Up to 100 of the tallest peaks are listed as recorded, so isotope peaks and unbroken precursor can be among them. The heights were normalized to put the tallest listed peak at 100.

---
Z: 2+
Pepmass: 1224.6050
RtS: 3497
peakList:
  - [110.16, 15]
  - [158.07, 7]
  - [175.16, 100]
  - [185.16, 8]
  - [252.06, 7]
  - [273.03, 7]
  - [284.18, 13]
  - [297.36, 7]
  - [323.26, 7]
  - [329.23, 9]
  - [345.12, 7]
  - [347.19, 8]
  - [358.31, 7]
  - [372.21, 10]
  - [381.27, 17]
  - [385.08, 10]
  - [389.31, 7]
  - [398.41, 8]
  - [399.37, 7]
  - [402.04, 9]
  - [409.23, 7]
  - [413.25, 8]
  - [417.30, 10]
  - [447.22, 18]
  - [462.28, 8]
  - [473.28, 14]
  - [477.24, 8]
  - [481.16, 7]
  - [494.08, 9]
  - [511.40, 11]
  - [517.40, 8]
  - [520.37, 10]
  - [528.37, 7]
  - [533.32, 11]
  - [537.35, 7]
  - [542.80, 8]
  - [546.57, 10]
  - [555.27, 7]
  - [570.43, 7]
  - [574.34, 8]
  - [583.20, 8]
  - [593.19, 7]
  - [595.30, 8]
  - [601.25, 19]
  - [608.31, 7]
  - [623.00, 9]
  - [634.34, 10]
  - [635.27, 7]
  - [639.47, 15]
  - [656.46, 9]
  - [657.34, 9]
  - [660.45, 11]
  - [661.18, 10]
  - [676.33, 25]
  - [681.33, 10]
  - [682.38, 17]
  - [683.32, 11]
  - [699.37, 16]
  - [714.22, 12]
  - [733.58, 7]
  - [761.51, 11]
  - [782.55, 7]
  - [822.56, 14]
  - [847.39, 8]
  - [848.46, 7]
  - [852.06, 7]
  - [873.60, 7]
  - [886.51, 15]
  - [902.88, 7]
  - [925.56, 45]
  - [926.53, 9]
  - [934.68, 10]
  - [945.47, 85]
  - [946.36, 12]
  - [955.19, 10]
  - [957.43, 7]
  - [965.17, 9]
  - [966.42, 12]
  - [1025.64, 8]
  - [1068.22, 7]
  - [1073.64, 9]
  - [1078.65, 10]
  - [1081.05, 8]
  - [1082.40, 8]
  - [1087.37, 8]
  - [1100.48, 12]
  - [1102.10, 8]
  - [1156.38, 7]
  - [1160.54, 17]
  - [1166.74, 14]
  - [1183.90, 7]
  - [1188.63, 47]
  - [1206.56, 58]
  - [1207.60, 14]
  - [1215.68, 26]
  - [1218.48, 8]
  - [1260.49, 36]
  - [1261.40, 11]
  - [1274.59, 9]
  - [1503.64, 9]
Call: VAIVHRPGDKDC(+57.02)PGGWWGAVDR (prob. 0.99)
PTMs: carbamidomethylation on C12
Precursor error: +1.5 ppm
Explained intensity: 36%
Bond coverage: 11 of 21
Neutral mass: 2447.195 Da
Residues the ladder does not order: V1-I3, V4-H5, P7-D9, P13-G14, G15-W17, G18-A19, V20-D21
Marked peaks: 175.16 (y1 +R) | 389.31 (y3 +VD) | 946.36 (y8) | 1100.48 (y10 +PG) | 1260.49 (y11 +C(+57.02)) | 1503.64 (y13 +KD) | 965.17 (y17^2) | 284.18 (b3 +VAI) | 520.37 (b5 +VH) | 676.33 (b6 +R) | 945.47 (b9 +PGD) | 1073.64 (b10 +K) | 1188.63 (b11 +D) | 966.42 (b17^2) | 158.07 (y1-NH3) | 273.03 (y2-NH3) | 372.21 (y3-NH3) | 1215.68 (p-H2O^2) | 110.16 (Imm-H) | 1261.40 (y11 iso1)

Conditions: The sample derives from Salmonella phage SPN3US. Sample details: material: cells; medium: M9CA medium with glucose. Enzyme: trypsin. The peptides were measured on Orbitrap Fusion Lumos. Fragment m/z values are accurate only to about 0.5.